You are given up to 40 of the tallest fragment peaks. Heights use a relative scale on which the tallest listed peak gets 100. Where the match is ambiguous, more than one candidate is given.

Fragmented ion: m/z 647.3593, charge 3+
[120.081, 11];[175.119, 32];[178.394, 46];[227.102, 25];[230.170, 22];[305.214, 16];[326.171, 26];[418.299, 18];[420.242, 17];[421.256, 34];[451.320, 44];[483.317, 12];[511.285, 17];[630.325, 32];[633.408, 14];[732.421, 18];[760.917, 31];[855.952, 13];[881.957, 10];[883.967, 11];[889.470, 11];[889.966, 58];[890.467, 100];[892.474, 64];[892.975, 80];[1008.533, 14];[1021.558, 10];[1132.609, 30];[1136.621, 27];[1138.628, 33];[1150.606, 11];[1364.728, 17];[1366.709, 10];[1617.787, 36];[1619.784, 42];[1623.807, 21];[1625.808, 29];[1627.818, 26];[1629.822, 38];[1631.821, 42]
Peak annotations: nothing assigned
Top candidate: none found

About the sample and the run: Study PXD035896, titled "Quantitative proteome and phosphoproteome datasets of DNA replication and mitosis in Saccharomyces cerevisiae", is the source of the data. The material is from Saccharomyces cerevisiae. Sample conditions: strain: W303; material: cells; genotype: wild type; medium: YEPD (yeast extract, peptone, glucose); method: TMT isobaric labelling. Protein digestion was performed with trypsin. Ions fragmented via HCD.